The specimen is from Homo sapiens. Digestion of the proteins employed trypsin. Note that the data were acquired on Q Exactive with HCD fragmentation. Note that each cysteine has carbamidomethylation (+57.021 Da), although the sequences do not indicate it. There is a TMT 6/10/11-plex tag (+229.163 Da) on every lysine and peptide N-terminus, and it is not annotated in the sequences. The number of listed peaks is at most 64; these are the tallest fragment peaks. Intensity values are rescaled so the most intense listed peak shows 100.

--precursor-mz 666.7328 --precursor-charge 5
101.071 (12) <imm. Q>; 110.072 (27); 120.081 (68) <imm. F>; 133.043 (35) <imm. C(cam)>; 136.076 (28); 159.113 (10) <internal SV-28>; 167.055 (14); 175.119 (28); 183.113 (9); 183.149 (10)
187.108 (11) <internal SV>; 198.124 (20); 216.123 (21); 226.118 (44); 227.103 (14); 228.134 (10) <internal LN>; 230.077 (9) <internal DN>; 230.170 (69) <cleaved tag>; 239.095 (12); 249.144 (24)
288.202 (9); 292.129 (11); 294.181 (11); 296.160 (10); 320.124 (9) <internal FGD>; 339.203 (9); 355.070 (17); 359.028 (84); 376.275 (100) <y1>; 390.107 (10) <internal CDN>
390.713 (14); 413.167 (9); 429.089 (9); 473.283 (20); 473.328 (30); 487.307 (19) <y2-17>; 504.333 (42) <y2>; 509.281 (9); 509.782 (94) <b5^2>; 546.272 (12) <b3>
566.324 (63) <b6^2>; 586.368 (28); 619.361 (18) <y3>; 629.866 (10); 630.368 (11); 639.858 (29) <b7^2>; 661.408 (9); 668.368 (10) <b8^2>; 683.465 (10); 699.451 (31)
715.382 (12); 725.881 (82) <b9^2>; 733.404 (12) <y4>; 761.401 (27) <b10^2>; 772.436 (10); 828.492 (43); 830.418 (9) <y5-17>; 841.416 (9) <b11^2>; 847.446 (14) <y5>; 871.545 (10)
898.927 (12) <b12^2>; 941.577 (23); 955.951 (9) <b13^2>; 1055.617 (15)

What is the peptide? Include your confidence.
NSDKDIFGDACDNCLSVLNNDQK - 0.99